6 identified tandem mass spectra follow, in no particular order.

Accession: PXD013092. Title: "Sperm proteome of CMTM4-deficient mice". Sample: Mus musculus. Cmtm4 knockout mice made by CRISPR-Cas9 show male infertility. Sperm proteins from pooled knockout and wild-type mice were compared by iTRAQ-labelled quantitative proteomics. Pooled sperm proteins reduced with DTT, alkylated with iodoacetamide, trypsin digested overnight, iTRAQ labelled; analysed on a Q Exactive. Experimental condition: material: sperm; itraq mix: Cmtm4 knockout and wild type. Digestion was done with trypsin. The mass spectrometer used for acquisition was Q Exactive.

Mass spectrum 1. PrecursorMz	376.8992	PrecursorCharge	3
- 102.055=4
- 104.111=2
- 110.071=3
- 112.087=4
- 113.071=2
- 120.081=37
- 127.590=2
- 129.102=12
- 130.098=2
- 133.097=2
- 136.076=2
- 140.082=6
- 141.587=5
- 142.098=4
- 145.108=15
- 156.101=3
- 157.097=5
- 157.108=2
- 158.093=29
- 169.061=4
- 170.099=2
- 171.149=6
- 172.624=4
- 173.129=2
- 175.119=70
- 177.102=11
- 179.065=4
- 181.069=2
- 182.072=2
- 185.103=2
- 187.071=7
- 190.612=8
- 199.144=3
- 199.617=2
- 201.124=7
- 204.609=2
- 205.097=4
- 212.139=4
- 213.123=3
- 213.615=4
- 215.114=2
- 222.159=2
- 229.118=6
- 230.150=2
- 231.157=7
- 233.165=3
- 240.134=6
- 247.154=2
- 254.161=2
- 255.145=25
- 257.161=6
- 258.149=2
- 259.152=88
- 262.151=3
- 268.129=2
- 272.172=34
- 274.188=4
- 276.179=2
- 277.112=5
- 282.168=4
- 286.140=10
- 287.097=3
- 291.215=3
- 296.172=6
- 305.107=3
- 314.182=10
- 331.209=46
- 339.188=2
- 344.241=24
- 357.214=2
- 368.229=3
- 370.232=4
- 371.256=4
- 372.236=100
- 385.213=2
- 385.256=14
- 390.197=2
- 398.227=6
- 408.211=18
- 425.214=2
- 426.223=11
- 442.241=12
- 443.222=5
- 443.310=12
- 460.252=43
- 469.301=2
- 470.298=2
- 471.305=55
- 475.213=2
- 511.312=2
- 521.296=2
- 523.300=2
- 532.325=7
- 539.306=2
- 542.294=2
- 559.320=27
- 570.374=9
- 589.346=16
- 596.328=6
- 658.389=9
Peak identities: 175.12 is y1, 274.19 is y2, 331.21 is y3, 460.25 is y4, 559.32 is y5, 658.39 is y6, 259.15 is b1, 372.24 is b2, 471.31 is b3, 570.37 is b4, 157.11 is y1-H2O, 158.09 is y1-NH3, 257.16 is y2-NH3, 314.18 is y3-NH3, 442.24 is y4-H2O, 443.22 is y4-NH3, 542.29 is y5-NH3, 231.16 is a1, 344.24 is a2, 443.31 is a3, 129.10 is internal-GV-CO, 157.10 is internal-GV, 169.06 is internal-EG-H2O, 171.15 is internal-VV-CO, 187.07 is internal-EG, 199.14 is internal-VV, 201.12 is internal-VE-CO, 229.12 is internal-VE, 268.13 is internal-VEG-H2O, 286.14 is internal-VEG, 102.06 is imm E, 112.09 is imm R-NH3, 145.11 is intact tag
Assignment: (itraq4)-NIVVVEGVR - firm, 99%

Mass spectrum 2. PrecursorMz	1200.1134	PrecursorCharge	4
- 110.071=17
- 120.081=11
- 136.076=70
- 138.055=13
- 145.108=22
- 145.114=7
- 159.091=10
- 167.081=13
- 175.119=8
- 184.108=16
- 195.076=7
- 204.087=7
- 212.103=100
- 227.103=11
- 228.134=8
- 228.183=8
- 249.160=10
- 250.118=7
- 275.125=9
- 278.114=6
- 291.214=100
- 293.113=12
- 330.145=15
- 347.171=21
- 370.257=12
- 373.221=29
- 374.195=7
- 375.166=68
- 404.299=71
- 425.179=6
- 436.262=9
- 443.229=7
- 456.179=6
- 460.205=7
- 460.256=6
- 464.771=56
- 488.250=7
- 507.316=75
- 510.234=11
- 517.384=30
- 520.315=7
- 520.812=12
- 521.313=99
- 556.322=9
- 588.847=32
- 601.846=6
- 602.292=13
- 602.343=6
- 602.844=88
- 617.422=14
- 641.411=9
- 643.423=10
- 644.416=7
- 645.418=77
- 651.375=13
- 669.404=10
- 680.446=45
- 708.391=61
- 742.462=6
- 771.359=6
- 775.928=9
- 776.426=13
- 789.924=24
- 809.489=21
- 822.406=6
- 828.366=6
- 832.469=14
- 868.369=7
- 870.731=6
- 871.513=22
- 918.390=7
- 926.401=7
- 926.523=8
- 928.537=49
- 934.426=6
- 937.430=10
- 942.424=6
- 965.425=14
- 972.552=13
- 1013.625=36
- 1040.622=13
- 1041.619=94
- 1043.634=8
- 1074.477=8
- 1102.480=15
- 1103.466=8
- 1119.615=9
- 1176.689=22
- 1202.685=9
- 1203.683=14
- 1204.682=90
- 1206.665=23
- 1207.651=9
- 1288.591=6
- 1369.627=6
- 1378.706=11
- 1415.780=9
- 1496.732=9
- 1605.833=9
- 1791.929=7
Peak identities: 291.21 is y1, 404.30 is y2, 517.38 is y3, 680.45 is y4, 809.49 is y5, 972.55 is y6, 1119.62 is y7, 1378.71 is y10, 1605.83 is y13, 1791.93 is y15, 1496.73 is y26++, 373.22 is b2, 645.42 is b3, 871.51 is b5, 436.26 is b5++, 928.54 is b6, 464.77 is b6++, 1041.62 is b7, 521.31 is b7++, 1204.68 is b8, 602.84 is b8++, 651.38 is b9++, 1415.78 is b10, 708.39 is b10++, 789.92 is b11++, 617.42 is a3, 1013.63 is a7, 1176.69 is a8, 184.11 is internal-PN-CO, 212.10 is internal-PN, 227.10 is internal-PE, 228.13 is internal-LN, 250.12 is internal-NY-CO, 275.13 is internal-HH, 278.11 is internal-NY, 293.11 is internal-YE, 370.26 is internal-K(itraq4)P, 374.20 is internal-HHV, 375.17 is internal-YPN, 456.18 is internal-YEY, 460.21 is internal-GQHH, 488.25 is internal-LYPN, 556.32 is internal-K(itraq4)PEG, 602.29 is internal-PNYLN, 110.07 is imm H, 120.08 is imm F, 136.08 is imm Y, 159.09 is imm W, 145.11 is intact tag
Assignment: (itraq4)-LDK(itraq4)PEGLYPNYLNPSSGQWGQHHVSVGGLGDSFYEYLLK(itraq4) - firm, 99%

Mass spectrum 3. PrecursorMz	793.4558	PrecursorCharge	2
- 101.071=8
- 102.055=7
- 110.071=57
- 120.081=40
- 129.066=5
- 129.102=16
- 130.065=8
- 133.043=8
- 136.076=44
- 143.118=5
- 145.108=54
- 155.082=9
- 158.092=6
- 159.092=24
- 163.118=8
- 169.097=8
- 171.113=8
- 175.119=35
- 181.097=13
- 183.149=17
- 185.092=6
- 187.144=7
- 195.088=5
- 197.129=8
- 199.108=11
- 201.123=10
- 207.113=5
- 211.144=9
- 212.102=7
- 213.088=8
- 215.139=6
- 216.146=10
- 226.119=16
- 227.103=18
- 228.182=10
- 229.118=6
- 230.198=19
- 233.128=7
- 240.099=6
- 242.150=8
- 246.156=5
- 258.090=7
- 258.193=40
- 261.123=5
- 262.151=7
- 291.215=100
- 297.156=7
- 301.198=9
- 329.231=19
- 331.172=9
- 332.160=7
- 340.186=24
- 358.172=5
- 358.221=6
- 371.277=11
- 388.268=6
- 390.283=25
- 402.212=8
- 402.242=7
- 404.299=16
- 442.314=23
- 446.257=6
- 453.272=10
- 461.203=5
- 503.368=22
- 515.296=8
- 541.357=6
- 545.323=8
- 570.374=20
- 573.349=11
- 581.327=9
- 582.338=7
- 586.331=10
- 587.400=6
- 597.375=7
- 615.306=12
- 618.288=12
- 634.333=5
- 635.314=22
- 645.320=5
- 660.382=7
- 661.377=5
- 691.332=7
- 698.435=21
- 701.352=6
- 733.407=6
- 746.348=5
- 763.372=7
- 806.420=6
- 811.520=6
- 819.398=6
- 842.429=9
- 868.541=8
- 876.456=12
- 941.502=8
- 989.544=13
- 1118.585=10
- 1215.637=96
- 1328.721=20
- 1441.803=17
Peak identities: 175.12 is y1, 635.31 is y5, 763.37 is y6, 876.46 is y7, 989.54 is y8, 1118.59 is y9, 1215.64 is y10, 1328.72 is y11, 258.19 is b1, 371.28 is b2, 597.38 is b4, 158.09 is y1-NH3, 358.17 is y3-NH3, 618.29 is y5-NH3, 746.35 is y6-NH3, 230.20 is a1, 332.16 is internal-PYA, 340.19 is internal-LPE, 453.27 is internal-LPEL, 461.20 is internal-PYAE, 581.33 is internal-PELLQ, 101.07 is imm Q, 102.06 is imm E, 136.08 is imm Y, 145.11 is intact tag
Assignment: (itraq4)-LLPELLQPYAER - firm, 99%

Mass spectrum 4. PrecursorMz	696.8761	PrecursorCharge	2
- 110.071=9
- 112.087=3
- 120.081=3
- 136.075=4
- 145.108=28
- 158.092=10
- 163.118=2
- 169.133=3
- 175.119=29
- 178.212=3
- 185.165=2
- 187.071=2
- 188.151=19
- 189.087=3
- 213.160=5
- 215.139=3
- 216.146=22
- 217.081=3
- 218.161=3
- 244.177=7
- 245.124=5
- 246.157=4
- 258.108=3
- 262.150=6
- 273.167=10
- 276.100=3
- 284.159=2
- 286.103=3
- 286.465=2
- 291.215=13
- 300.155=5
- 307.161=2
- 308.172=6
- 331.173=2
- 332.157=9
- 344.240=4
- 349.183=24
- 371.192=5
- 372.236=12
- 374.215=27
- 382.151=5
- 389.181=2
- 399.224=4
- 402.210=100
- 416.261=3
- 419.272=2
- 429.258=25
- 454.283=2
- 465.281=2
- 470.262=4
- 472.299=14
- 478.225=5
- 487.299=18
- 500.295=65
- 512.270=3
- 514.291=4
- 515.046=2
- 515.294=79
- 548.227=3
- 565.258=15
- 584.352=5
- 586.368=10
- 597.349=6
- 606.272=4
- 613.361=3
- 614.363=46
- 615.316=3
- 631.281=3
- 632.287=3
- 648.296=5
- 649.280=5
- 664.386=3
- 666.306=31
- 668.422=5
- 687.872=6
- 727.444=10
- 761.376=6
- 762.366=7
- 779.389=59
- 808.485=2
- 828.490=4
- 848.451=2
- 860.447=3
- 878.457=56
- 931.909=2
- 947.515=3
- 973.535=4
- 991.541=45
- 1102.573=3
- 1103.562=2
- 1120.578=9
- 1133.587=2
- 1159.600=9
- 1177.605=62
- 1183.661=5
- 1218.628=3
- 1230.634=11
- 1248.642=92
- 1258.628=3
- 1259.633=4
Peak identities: 175.12 is y1, 262.15 is y2, 349.18 is y3, 478.23 is y4, 565.26 is y5, 666.31 is y6, 779.39 is y7, 878.46 is y8, 991.54 is y9, 1120.58 is y10, 1177.61 is y11, 216.15 is b1, 273.17 is b2, 402.21 is b3, 515.29 is b4, 614.36 is b5, 727.44 is b6, 828.49 is b7, 1218.63 is b11, 158.09 is y1-NH3, 245.12 is y2-NH3, 331.17 is y3-H2O, 332.16 is y3-NH3, 548.23 is y5-NH3, 648.30 is y6-H2O, 649.28 is y6-NH3, 761.38 is y7-H2O, 762.37 is y7-NH3, 860.45 is y8-H2O, 973.54 is y9-H2O, 1102.57 is y10-H2O, 1103.56 is y10-NH3, 1159.60 is y11-H2O, 188.15 is a1, 374.22 is a3, 487.30 is a4, 586.37 is a5, 687.87 is precursor-H2O++, 185.17 is internal-LV-CO, 187.07 is internal-GE, 189.09 is internal-TS, 213.16 is internal-LV, 215.14 is internal-LT, 217.08 is internal-SE, 300.16 is internal-GEL, 399.22 is internal-GELV, 112.09 is imm R-NH3, 145.11 is intact tag
Assignment: (itraq4)-AGELVLTSESSR - firm, 99%

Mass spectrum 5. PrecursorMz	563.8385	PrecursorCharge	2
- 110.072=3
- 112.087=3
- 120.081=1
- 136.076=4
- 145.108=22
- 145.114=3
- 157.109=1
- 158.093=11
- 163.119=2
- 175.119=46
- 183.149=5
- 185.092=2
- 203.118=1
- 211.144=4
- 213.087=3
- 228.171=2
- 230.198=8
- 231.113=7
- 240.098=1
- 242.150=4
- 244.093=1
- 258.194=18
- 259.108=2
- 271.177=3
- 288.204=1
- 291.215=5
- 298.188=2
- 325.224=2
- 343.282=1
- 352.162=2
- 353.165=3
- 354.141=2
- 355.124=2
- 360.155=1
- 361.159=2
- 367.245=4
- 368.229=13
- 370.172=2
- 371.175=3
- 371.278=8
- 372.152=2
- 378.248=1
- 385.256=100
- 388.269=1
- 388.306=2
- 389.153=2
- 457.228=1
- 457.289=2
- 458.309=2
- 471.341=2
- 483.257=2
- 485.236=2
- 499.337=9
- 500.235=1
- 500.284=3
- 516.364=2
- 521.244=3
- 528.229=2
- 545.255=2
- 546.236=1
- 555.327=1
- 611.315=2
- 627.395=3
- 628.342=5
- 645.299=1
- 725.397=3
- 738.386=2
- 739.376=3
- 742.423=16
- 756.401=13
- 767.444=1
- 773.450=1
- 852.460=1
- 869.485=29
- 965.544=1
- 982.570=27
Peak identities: 175.12 is y1, 288.20 is y2, 385.26 is y3, 500.28 is y4, 628.34 is y5, 756.40 is y6, 869.49 is y7, 258.19 is b1, 371.28 is b2, 499.34 is b3, 627.40 is b4, 742.42 is b5, 157.11 is y1-H2O, 158.09 is y1-NH3, 271.18 is y2-NH3, 367.25 is y3-H2O, 368.23 is y3-NH3, 483.26 is y4-NH3, 611.32 is y5-NH3, 738.39 is y6-H2O, 739.38 is y6-NH3, 852.46 is y7-NH3, 725.40 is b5-NH3, 230.20 is a1, 343.28 is a2, 471.34 is a3, 555.33 is precursor-NH3++, 183.15 is internal-PL-CO, 185.09 is internal-DP-CO, 211.14 is internal-PL, 213.09 is internal-DP, 242.15 is internal-IQ, 244.09 is internal-QD, 372.15 is internal-QQD, 485.24 is internal-IQQD, 112.09 is imm R-NH3, 145.11 is intact tag
Assignment: (itraq4)-IIQQDPLR - firm, 99%

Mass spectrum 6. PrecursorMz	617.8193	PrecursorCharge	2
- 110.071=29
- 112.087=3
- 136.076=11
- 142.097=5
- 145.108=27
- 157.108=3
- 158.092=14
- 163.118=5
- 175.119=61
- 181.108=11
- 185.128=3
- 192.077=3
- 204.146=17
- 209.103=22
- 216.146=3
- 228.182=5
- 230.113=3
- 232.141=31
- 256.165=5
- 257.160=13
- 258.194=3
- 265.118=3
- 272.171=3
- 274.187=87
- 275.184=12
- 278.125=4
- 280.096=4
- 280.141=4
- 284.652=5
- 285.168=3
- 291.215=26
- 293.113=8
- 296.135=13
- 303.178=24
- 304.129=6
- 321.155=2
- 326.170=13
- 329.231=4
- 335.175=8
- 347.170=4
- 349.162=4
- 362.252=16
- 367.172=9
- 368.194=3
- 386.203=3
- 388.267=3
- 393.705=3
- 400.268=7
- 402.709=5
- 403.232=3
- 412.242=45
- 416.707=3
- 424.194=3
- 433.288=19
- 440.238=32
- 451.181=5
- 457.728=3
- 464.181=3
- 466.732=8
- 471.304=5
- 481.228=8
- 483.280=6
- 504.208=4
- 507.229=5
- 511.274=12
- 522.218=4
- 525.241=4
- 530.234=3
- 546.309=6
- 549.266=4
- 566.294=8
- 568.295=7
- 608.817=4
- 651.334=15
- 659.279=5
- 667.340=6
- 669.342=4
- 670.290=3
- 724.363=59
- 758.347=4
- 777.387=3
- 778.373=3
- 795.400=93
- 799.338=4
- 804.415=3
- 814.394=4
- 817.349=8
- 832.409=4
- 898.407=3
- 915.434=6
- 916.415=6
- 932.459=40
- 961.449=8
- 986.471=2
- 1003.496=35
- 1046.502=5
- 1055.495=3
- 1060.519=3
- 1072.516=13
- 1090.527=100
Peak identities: 175.12 is y1, 274.19 is y2, 403.23 is y3, 566.29 is y4, 667.34 is y5, 724.36 is y6, 795.40 is y7, 932.46 is y8, 466.73 is y8++, 1003.50 is y9, 232.14 is b1, 303.18 is b2, 440.24 is b3, 511.27 is b4, 568.30 is b5, 284.65 is b5++, 669.34 is b6, 335.18 is b6++, 832.41 is b7, 416.71 is b7++, 961.45 is b8, 481.23 is b8++, 1060.52 is b9, 157.11 is y1-H2O, 158.09 is y1-NH3, 257.16 is y2-NH3, 386.20 is y3-NH3, 549.27 is y4-NH3, 777.39 is y7-H2O, 778.37 is y7-NH3, 915.43 is y8-NH3, 457.73 is y8-H2O++, 986.47 is y9-NH3, 285.17 is b2-H2O, 651.33 is b6-H2O, 326.17 is b6-H2O++, 814.39 is b7-H2O, 204.15 is a1, 275.18 is a2, 412.24 is a3, 483.28 is a4, 804.42 is a7, 608.82 is precursor-H2O++, 181.11 is internal-AH-CO, 209.10 is internal-AH, 230.11 is internal-AGT, 265.12 is internal-TY, 280.14 is internal-AHA, 293.11 is internal-YE, 367.17 is internal-HAGT, 451.18 is internal-GTYE, 110.07 is imm H, 112.09 is imm R-NH3, 136.08 is imm Y, 145.11 is intact tag
Assignment: (itraq4)-SAHAGTYEVR - firm, 99%